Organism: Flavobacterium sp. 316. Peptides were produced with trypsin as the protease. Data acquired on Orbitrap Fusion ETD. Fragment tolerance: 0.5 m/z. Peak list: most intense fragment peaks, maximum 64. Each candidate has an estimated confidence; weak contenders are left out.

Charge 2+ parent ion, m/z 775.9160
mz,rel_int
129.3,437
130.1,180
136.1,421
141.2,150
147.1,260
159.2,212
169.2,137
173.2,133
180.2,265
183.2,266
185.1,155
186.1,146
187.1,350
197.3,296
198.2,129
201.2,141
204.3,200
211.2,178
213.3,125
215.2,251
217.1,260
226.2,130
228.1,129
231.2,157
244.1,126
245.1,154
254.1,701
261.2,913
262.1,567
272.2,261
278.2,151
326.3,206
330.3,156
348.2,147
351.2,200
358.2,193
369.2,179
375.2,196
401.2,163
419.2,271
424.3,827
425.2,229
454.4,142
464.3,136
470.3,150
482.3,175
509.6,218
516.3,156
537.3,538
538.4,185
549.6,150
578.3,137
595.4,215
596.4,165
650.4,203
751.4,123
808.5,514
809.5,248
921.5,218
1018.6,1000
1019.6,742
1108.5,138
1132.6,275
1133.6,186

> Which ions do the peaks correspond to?
147.1 → y1 +K
204.3 → y2 +G
261.2 → y3 +G
424.3 → y4 +Y
537.3 → y5 +L
650.4 → y6 +I
751.4 → y7 +T
808.5 → y8 +G
921.5 → y9 +L
1018.6 → y10 +P
1132.6 → y11 +N
419.2 → b4
129.3 → y1-H2O
187.1 → y2-NH3
244.1 → y3-NH3
401.2 → b4-H2O
516.3 → b5-NH3
136.1 → imm Y
425.2 → y4 isotope
538.4 → y5 isotope
809.5 → y8 isotope
1019.6 → y10 isotope
1133.6 → y11 isotope

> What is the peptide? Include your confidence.
TSVMNPLGTILYGGK
Estimated confidence: fairly high

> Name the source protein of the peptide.
DUF4270 domain-containing protein (BB050_01756, A0AAC9CZ60, Flavobacterium anhuiense), residues 510 to 524.

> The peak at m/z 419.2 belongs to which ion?
m/z 419.2 is due to b4, that is, the first 4 residues (TSVM), charge 1+.